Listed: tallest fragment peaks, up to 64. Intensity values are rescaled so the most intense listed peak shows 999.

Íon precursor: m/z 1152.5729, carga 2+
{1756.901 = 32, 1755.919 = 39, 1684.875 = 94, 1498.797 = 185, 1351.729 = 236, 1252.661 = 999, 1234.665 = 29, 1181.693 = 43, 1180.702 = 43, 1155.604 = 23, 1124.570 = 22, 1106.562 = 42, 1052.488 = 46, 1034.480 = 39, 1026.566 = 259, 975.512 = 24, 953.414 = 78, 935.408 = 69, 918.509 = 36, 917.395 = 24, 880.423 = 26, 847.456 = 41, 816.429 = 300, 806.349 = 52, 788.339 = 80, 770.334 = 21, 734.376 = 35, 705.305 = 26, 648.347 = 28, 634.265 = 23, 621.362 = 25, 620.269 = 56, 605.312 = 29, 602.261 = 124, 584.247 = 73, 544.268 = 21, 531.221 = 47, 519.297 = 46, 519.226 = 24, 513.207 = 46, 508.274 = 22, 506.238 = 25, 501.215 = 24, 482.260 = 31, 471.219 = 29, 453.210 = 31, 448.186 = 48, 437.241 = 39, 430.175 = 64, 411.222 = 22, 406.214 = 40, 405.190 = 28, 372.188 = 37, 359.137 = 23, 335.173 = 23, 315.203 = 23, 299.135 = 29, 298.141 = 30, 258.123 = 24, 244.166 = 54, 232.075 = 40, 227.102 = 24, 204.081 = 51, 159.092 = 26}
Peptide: TASGMTAWFVPEPLPAELAGMK
Confidence in the match: 99%
Molecular formula: C105H162N24O30S2
Precursor mass error: -0.8 ppm
Intensity explained: 77%
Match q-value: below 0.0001
Protein match: aspartate-semialdehyde dehydrogenase (asd, Q1D7W5)
Location: 51-72
Organism: Myxococcus xanthus
Labelled peaks:
335.173 y3
406.214 y4
519.297 y5
816.429 y8
1026.566 y10
1155.604 y11
1252.661 y12
1351.729 y13
1498.797 y14
1684.875 y15
1755.919 y16
448.186 b5
620.269 b7
806.349 b8
953.414 b9
1052.488 b10
299.135 b4-H2O
430.175 b5-H2O
531.221 b6-H2O
602.261 b7-H2O
788.339 b8-H2O
935.408 b9-H2O
1034.480 b10-H2O
227.102 PE internal
258.123 AW internal
298.141 PAE internal
405.190 AWF internal
411.222 LPAE internal
437.241 PEPL internal
482.260 PAELA internal
506.238 TAWF internal
508.274 PLPAE internal
621.362 PLPAEL internal
159.092 imm W

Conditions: Sample: Myxococcus xanthus DK 1622. Sample conditions: strain: DK1622 derivative. Protein digestion was performed with trypsin. The peptides were measured on Q Exactive.